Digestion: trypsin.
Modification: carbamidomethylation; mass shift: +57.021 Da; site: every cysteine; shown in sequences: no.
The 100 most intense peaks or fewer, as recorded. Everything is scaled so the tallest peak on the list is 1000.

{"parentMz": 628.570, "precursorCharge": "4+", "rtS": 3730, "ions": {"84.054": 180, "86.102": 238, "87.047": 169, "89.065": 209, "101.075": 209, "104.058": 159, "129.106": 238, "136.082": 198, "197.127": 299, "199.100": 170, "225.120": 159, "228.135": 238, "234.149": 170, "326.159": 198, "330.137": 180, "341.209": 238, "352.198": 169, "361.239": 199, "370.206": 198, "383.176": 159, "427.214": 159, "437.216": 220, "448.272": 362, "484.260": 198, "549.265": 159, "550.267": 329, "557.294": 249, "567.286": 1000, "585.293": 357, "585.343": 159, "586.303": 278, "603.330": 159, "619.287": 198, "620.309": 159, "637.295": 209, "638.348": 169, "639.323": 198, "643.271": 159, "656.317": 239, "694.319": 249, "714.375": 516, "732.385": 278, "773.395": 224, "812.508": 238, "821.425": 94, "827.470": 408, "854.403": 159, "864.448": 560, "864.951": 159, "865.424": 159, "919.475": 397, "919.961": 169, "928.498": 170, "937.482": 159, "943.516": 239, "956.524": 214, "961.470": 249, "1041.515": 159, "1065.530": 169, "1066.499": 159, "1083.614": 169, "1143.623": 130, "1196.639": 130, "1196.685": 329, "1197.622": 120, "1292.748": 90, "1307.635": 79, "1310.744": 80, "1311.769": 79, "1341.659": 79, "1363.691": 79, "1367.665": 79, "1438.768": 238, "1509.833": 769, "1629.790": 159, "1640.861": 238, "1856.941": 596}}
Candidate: QLQNTAQSMAELLQQIEHSITK
Est. probability: 0.99
Calculated mass: 2510.2799 Da
Matched intensity: 39%
Precursor neutral mass: 2510.251 Da
Marked peaks:
mz,ion
225.120,b2-NH3
352.198,b3-H2O
361.239,y3
370.206,b3
448.272,y4
484.260,b4
567.286,b5-H2O
585.293,b5
585.343,y5
714.375,y6
827.470,y7
854.403,b8-NH3
864.448,y15++
864.951,y15++ iso1
919.475,y16-H2O++
919.961,y16-NH3++
928.498,y16++
1196.685,y10
1438.768,y12
1509.833,y13
1640.861,y14